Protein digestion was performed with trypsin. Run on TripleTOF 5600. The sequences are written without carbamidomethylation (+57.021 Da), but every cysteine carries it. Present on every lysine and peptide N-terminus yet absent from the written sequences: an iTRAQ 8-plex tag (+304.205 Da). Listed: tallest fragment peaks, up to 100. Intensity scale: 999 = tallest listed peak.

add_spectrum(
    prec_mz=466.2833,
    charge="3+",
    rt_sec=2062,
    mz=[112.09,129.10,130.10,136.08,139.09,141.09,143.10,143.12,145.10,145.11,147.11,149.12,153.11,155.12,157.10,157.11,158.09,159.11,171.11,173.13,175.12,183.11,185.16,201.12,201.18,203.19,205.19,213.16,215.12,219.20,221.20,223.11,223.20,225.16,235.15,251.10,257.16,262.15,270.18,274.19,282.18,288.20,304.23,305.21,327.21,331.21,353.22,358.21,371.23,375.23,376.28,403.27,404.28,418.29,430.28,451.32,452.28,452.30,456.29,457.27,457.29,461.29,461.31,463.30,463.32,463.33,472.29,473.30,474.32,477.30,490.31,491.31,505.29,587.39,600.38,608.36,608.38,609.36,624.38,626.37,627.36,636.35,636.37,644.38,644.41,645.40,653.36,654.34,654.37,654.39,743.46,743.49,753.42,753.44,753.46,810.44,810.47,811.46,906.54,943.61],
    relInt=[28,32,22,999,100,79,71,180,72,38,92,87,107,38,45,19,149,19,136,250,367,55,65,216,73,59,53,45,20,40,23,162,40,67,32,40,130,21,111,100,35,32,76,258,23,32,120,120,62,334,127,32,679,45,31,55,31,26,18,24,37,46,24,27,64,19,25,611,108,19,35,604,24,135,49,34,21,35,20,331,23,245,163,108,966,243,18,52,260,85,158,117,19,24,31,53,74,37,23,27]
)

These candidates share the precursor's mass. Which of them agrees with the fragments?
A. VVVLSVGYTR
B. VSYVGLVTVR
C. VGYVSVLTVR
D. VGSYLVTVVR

Pick B, VSYVGLVTVR.

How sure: 0.99
Identified fragments: 175.12 -> y1 +R | 274.19 -> y2 +V | 375.23 -> y3 +T | 587.39 -> y5 +LV | 644.41 -> y6 +G | 743.49 -> y7 +V | 906.54 -> y8 +Y | 404.28 -> b1 +V | 491.31 -> b2 +S | 654.37 -> b3 +Y | 753.44 -> b4 +V | 810.47 -> b5 +G | 157.11 -> y1-H2O | 158.09 -> y1-NH3 | 257.16 -> y2-NH3 | 358.21 -> y3-NH3 | 456.29 -> y4-H2O | 457.27 -> y4-NH3 | 473.30 -> b2-H2O | 636.37 -> b3-H2O | 376.28 -> a1 | 463.32 -> a2 | 626.37 -> a3 | 129.10 -> int VG-CO | 143.12 -> int GL-CO | 157.10 -> int VG | 171.11 -> int GL | 173.13 -> int VT-CO | 183.11 -> int VT-H2O | 185.16 -> int LV-CO | 201.12 -> int VT | 213.16 -> int LV | 223.11 -> int SY-CO | 251.10 -> int SY | 270.18 -> int VGL | 371.23 -> int GLVT | 112.09 -> imm. R-NH3 | 136.08 -> imm. Y